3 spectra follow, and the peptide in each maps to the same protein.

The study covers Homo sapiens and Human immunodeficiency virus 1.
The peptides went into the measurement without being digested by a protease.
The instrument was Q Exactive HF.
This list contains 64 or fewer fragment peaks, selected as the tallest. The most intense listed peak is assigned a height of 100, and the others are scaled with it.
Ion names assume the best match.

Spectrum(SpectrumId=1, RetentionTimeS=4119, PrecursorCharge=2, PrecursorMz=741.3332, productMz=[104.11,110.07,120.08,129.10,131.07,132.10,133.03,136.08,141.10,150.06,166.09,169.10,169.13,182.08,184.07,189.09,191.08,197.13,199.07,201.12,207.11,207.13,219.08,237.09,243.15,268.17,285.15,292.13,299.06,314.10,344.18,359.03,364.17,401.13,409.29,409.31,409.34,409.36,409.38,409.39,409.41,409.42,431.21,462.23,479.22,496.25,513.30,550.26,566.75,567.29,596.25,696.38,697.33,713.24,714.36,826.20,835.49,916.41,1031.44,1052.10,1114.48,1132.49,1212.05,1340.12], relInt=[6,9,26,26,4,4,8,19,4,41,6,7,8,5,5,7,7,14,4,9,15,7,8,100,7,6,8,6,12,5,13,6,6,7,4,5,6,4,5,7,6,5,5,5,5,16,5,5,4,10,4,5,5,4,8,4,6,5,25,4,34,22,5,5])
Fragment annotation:
mz,ion
150.06,y1 +M
237.09,y2 +S
169.10,b2 +AP
268.17,b3 +V
496.25,b5 +NN
567.29,b6 +A
714.36,b7 +F
916.41,b9 +SD
1031.44,b10 +D
1132.49,b11 +T
219.08,y2-H2O
479.22,b5-NH3
550.26,b6-NH3
697.33,b7-NH3
1114.48,b11-H2O
141.10,a2
169.13,int PV-CO
197.13,int PV
201.12,int LS
120.08,imm(F)
First choice: APVNNAFSDDTLSM
Reliability: 0.99
Other candidates: nothing close

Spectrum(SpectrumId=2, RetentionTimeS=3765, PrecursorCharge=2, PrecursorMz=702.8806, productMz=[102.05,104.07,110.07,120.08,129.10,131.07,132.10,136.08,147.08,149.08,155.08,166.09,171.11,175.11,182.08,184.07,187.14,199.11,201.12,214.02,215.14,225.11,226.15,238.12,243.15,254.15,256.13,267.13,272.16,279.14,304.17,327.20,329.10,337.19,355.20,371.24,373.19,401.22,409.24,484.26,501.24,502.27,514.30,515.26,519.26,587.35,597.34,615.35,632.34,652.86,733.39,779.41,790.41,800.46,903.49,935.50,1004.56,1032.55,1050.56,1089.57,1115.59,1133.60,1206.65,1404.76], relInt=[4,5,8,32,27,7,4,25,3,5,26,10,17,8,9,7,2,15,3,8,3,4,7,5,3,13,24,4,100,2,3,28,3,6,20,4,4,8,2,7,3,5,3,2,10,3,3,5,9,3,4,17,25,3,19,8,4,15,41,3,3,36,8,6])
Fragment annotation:
mz,ion
175.11,y2 +GV
272.16,y3 +P
733.39,y7
790.41,y8 +G
903.49,y9 +I
1050.56,y10 +F
1206.65,y12 +GV
199.11,b2 +TP
256.13,b3 +G
355.20,b4 +V
502.27,b5 +F
615.35,b6 +I
800.46,b8 +GK
1004.56,b10 +GF
1133.60,b11 +E
254.15,y3-H2O
1032.55,y10-H2O
238.12,b3-H2O
337.19,b4-H2O
484.26,b5-H2O
597.34,b6-H2O
1115.59,b11-H2O
171.11,a2
327.20,a4
587.35,a6
1404.76,precursor
155.08,int PG
304.17,int GVF
401.22,int PGVF
514.30,int PGVFI
102.05,imm(E)
120.08,imm(F)
First choice: TPGVFIGKGFEPGV
Reliability: 0.99
Other candidates: nothing close

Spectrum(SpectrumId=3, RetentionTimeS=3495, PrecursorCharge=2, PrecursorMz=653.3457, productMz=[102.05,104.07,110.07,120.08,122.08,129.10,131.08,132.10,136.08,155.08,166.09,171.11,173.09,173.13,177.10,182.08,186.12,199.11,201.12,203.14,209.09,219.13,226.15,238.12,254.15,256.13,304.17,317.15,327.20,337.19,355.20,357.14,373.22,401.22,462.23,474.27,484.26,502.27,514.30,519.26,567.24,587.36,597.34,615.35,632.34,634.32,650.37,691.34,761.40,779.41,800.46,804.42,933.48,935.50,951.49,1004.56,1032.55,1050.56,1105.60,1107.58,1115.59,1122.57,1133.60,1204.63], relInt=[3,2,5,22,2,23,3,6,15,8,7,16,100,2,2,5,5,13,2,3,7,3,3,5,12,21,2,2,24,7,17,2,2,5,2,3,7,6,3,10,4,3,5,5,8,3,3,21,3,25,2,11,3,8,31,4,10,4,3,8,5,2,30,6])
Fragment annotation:
mz,ion
173.09,y2 +PG
634.32,y6
691.34,y7 +G
804.42,y8 +I
951.49,y9 +F
1050.56,y10 +V
1107.58,y11 +G
1204.63,y12 +P
199.11,b2 +TP
256.13,b3 +G
355.20,b4 +V
502.27,b5 +F
615.35,b6 +I
800.46,b8 +GK
1004.56,b10 +GF
1133.60,b11 +E
155.08,y2-H2O
933.48,y9-H2O
1032.55,y10-H2O
238.12,b3-H2O
337.19,b4-H2O
484.26,b5-H2O
597.34,b6-H2O
1115.59,b11-H2O
171.11,a2
327.20,a4
474.27,a5
587.36,a6
1105.60,a11
186.12,int GK
254.15,int PGV
304.17,int GVF
401.22,int PGVF
462.23,int KGFE
514.30,int PGVFI
102.05,imm(E)
120.08,imm(F)
First choice: TPGVFIGKGFEPG
Reliability: 0.99
Other candidates: nothing close

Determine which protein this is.
Periostin (POSTN, Q15063, Homo sapiens).

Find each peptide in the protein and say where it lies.
APVNNAFSDDTLSM (407-420), TPGVFIGKGFEPG (568-580), TPGVFIGKGFEPGV (568-581).

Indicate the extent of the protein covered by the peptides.
Coverage 3% (28/836 residues).